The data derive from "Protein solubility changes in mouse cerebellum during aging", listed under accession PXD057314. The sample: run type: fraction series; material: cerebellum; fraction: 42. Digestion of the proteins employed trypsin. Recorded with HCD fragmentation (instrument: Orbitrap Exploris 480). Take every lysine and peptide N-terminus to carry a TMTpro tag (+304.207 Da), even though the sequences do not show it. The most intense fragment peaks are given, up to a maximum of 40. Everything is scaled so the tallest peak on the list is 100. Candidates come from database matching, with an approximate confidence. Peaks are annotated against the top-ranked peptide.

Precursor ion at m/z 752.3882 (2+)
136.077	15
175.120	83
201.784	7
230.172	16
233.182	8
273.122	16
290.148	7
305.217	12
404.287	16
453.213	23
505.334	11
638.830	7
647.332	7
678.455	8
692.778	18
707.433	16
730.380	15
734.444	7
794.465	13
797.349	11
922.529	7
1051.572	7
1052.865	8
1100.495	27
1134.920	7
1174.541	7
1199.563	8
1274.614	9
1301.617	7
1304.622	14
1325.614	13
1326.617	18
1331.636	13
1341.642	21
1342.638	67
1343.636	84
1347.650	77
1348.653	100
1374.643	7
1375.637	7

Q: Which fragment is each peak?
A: y_1+ +R 175.12, y_2+ +D 290.15, y_3+ +Y 453.21, y_6+ +SQE 797.35, y_9+ +TTT 1100.50, b_1+ +V 404.29, b_2+ +T 505.33, b_4+ +TT 707.43, b_5+ +S 794.47, b_6+ +Q 922.53, b_7+ +E 1051.57, y_2-NH3+ 273.12, Y immonium 136.08, tag ion 305.22

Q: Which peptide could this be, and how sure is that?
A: VTTTSQEYDR
Est. probability: 99%

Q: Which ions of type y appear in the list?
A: y1, y2, y3, y6 and y9.

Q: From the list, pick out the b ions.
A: b1, b2, b4, b5, b6 and b7.